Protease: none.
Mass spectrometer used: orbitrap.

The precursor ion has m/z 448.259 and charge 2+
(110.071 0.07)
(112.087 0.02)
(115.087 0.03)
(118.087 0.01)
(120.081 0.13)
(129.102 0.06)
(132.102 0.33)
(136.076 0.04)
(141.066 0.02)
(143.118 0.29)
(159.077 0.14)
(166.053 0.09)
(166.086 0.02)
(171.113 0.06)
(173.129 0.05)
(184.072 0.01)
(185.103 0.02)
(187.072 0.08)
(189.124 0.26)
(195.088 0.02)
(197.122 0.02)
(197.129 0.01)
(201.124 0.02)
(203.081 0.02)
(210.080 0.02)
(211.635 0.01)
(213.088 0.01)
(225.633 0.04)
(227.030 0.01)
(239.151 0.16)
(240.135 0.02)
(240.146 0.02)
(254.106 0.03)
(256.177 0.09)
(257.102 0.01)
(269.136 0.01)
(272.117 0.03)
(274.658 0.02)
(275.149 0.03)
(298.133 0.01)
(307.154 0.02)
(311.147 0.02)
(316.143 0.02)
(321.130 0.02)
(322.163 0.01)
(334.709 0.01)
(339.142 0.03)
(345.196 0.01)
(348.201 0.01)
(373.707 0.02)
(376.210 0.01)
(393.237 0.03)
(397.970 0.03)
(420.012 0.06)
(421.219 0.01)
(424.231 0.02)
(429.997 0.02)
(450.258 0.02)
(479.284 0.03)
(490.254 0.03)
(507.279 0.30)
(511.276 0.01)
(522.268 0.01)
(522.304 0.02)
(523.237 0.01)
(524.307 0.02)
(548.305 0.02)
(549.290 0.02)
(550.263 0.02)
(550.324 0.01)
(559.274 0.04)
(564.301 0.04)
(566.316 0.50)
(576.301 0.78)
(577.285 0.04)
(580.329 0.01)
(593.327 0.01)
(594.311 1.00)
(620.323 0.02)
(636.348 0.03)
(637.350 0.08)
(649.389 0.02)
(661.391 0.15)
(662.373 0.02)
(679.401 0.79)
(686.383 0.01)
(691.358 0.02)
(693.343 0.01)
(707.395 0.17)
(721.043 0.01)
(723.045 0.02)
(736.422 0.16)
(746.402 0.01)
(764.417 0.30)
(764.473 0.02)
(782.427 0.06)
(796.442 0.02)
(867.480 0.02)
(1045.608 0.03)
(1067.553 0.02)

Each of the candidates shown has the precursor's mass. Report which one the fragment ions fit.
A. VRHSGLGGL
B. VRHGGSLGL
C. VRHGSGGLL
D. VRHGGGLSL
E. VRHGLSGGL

VRHGGSLGL, listed as B.

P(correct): 0.99
Peak labels:
* 594.311 = b6
* 679.401 = a7
* 576.301 = b6-H2O
* 566.316 = a6
* 132.102 = y1
* 764.417 = b8
* 507.279 = b5
* 189.124 = y2
* 707.395 = b7
* 239.151 = b2-NH3
* 736.422 = a8
* 256.177 = b2
* 110.071 = H immonium
* 171.113 = y2-H2O
* 173.129 = internal SL-CO
* 225.633 = b4 2+
* 577.285 = b6-NH3
* 393.237 = b3
* 479.284 = a5
* 339.142 = internal HGGS
* 490.254 = b5-NH3
* 195.088 = internal HG
* 112.087 = R-NH3 immonium
* 450.258 = b4
* 373.707 = b8-H2O 2+
* 796.442 = y8
* 201.124 = internal SL
* 376.210 = b3-NH3
* 746.402 = b8-H2O
* 345.196 = b7-H2O 2+